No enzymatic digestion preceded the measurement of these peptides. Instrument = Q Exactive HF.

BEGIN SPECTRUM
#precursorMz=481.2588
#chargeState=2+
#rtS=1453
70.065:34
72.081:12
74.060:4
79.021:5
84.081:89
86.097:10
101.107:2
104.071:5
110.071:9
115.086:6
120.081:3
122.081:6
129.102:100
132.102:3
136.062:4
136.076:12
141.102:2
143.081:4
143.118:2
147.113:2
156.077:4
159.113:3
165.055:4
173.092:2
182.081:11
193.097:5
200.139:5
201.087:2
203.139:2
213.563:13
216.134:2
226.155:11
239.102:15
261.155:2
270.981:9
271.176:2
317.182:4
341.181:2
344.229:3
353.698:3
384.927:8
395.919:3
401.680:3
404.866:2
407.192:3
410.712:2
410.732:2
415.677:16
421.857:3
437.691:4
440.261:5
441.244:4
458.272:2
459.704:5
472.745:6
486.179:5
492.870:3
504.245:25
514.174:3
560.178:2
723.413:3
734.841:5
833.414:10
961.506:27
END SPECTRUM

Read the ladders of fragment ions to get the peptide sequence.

The neutral mass calculated from the precursor m/z 481.2588 and charge 2+ is 960.503 Da.

y-ion series, C-terminus onward, starting at 19.018 (water plus a proton):
y1 182.081: +163.063 = Y
y2 239.102: +57.021 = G
y4 407.192: +168.090 = a gap that could be A + P
y5 504.245: +97.053 = P
y? 833.414: +329.169 = an open gap
Going from the last y ion to the whole peptide (MH+): 128.10 = K

b series (read from the N-terminus; start 1.007, a proton):
b2 216.134: +215.127 = a gap that could be K + S
b3 344.229: +128.095 = K
b4 458.272: +114.043 = N
b? 723.413: +265.141 = a gap that could be H + K
MH+ - H2O - last b ion: 220.09 = a gap that could be G + Y

The complement of y 833.414 lies 87.03 from b 216.134: S

That gives KSKNP{168.090}GY; these steps do not settle the rest.

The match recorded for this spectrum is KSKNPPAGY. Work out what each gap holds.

Gap 168.090 -> PA (168.090)
Total: 960.503 Da calculated, 960.503 Da from the precursor.

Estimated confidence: 99%
Marked peaks: {"imm(P)": 70.065, "imm(K-NH3)": 84.081, "a1": 101.107, "imm(Y)": 136.076, "y1": 182.081, "b2": 216.134, "y2": 239.102, "b3": 344.229, "b7-NH3^2+": 353.698, "y4": 407.192, "b4-H2O": 440.261, "b4-NH3": 441.244, "b4": 458.272, "parent-NH3^2+": 472.745, "y5": 504.245, "b7": 723.413, "y8": 833.414, "parent": 961.506}